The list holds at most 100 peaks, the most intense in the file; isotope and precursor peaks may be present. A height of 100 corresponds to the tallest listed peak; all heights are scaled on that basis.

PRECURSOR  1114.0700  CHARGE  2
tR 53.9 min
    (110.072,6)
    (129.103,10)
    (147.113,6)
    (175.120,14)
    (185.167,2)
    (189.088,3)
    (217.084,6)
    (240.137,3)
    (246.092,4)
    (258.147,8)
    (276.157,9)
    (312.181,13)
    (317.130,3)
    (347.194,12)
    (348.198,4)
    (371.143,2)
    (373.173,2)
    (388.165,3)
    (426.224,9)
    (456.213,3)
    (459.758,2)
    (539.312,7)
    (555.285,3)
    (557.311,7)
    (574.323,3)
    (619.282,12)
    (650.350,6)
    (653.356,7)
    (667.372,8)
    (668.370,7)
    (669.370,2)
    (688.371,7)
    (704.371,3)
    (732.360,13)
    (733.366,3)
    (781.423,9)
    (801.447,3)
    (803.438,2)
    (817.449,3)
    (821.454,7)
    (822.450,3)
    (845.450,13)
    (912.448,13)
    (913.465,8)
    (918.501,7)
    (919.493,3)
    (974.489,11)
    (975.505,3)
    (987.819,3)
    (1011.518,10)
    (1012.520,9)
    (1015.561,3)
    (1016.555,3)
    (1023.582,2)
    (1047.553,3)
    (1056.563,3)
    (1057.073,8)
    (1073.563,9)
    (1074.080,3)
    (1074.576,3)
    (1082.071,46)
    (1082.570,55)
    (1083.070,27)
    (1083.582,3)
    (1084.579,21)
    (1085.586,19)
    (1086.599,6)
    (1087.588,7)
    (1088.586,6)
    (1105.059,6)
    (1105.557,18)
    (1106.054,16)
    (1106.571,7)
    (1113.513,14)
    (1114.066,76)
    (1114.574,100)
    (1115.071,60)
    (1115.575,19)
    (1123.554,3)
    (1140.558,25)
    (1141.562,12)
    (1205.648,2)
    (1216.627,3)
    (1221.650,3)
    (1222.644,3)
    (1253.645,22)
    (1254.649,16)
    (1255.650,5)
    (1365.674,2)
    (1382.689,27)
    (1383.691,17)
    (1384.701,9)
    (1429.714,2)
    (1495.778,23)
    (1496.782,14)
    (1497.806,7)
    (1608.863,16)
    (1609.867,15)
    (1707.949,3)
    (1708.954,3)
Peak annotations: 110.072 -> imm H | 175.120 -> y1 | 240.137 -> KE-H2O internal | 246.092 -> MN internal | 258.147 -> KE internal | 312.181 -> y2 | 373.173 -> b3 | 426.224 -> y3 | 456.213 -> b4-CH4SO | 539.312 -> y4 | 555.285 -> b5-CH4SO | 619.282 -> b5 | 650.350 -> y5-NH3 | 667.372 -> y5 | 668.370 -> b6-CH4SO | 669.370 -> b6-CH4SO+i | 704.371 -> a6 | 732.360 -> b6 | 733.366 -> b6+i | 781.423 -> y6 | 817.449 -> a7 | 845.450 -> b7 | 912.448 -> y7 | 919.493 -> y15-NH3²⁺ | 974.489 -> b8 | 1011.518 -> y8 | 1012.520 -> y8+i | 1023.582 -> b9-CH4SO | 1047.553 -> y17-H2O²⁺ | 1056.563 -> y17²⁺ | 1057.073 -> y17²⁺+i | 1082.071 -> p-CH4SO²⁺ | 1082.570 -> p-CH4SO²⁺+i | 1083.070 -> p-CH4SO²⁺+2i | 1087.588 -> b9 | 1088.586 -> b9+i | 1105.059 -> p-H2O²⁺ | 1105.557 -> p-NH3²⁺ | 1106.054 -> p-NH3²⁺+i | 1114.066 -> p²⁺ | 1114.574 -> p²⁺+i | 1115.071 -> p²⁺+2i | 1115.575 -> p²⁺+3i | 1123.554 -> y9-NH3 | 1140.558 -> y9 | 1141.562 -> y9+i | 1216.627 -> b10 | 1253.645 -> y10 | 1254.649 -> y10+i | 1255.650 -> y10+2i | 1365.674 -> y11-NH3 | 1382.689 -> y11 | 1383.691 -> y11+i | 1384.701 -> y11+2i | 1429.714 -> b12-NH3 | 1495.778 -> y12 | 1496.782 -> b13-CH4SO | 1608.863 -> y13 | 1609.867 -> y13+i | 1707.949 -> y14 | 1708.954 -> y14+i
Proposed sequence: DKEM(ox)VLLEIEVMNQLNHR - 0.99
Mods: oxidation on M4; Elemental formula: C94H159N27O31S2; Monoisotopic mass: 2226.1137 Da; Precursor mass error: +5.3 ppm; Intensity explained: 79%; Protein match: Myosin light chain kinase 2, skeletal/cardiac muscle (MYLK2, Q9H1R3); Organism: Homo sapiens

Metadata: Species sampled: Homo sapiens. The peptides come from proteins digested with trypsin. Dissociation method: HCD.